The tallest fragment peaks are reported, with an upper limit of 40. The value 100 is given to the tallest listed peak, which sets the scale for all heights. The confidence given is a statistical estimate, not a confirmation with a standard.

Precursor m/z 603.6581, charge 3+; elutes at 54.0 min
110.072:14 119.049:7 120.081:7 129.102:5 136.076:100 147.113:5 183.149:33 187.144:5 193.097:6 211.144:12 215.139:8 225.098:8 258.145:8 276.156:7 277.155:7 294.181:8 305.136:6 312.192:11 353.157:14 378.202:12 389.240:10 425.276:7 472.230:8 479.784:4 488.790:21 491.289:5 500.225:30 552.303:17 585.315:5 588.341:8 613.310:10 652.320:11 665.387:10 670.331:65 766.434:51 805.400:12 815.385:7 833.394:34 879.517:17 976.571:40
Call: HSQFLGYPITLYLEK
Probability correct: 50%
Other contenders: HSQFIGYPITLYLEK, 50%
The I/L forms fit the peaks equally well.
Fragment assignments (top candidate): y1 147.113 | y2 276.156 | y3 389.240 | y4 552.303 | y5 665.387 | y6 766.434 | y7 879.517 | y8 976.571 | y8^2 488.790 | b2 225.098 | b3 353.157 | b4 500.225 | b5 613.310 | b6 670.331 | b7 833.394 | y1-H2O 129.102 | y2-H2O 258.145 | y8-H2O^2 479.784 | b6-H2O 652.320 | b7-H2O 815.385 | a4 472.230 | a5 585.315 | a7 805.400 | internal PI-CO 183.149 | internal IT-CO 187.144 | internal PI 211.144 | internal IT 215.139 | internal LY 277.155 | internal PIT-H2O 294.181 | internal PIT 312.192 | internal TLY 378.202 | internal PITL 425.276 | internal ITLY 491.289 | internal PITLY 588.341 | imm. H 110.072 | imm. F 120.081 | imm. Y 136.076

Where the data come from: Source species: Homo sapiens. Proteolytic enzyme: trypsin. Fragmentation by HCD.